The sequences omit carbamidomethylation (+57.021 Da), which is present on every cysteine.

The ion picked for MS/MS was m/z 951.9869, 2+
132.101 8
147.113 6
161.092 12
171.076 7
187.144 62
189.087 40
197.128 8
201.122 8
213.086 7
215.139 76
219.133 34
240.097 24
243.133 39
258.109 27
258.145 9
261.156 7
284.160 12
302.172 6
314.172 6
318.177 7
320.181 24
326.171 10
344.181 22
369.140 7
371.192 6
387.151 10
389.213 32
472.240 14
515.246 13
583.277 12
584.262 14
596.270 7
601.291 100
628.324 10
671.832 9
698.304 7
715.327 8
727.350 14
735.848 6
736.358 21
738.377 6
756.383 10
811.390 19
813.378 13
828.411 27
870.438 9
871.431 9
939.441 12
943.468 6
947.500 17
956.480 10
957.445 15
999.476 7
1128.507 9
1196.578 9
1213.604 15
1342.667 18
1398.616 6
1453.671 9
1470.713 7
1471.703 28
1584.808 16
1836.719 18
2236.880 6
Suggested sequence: TLEQENLQKEQEITSL
Confidence: secure, 98%
Chemical formula: C80H135N21O32
Error: +0.5 ppm
Intensity explained: 72%
Cleavages seen: 12 of 15
Organism: Sordaria macrospora
Annotation: y1 at 132.10, int TS-CO at 161.09, int TS-H2O at 171.08, a2 at 187.14, int TS at 189.09, b2-H2O at 197.13, y2-H2O at 201.12, b2 at 215.14, y2 at 219.13, int EQ-H2O at 240.10, int LE at 243.13, int EQ at 258.11, int KE at 258.15, y3-H2O at 302.17, y3 at 320.18, b3-H2O at 326.17, b3 at 344.18, int EQE-H2O at 369.14, int LEQ at 371.19, int EQE at 387.15, b4 at 472.24, int KEQE at 515.25, b5-H2O at 583.28, b5-NH3 at 584.26, b5 at 601.29, b6-NH3 at 698.30, b6 at 715.33, b12-NH3(2+) at 727.35, b12(2+) at 735.85, b7-NH3 at 811.39, b7 at 828.41, b8-NH3 at 939.44, precursor-NH3(2+) at 943.47, y8 at 947.50, b8 at 956.48, b10-NH3 at 1196.58, b10 at 1213.60, b12-NH3 at 1453.67, b12 at 1470.71

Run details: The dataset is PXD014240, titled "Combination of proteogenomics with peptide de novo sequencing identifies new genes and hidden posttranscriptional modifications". The origin of the sample is Sordaria macrospora. The sample: strain: R19027 (wild type); genotype: wild type; genome: PRJNA391581; material: mycelium; time: 7 days; medium: BMM liquid medium; method: trypsin digestion, pH 8. The proteins were cleaved with trypsin.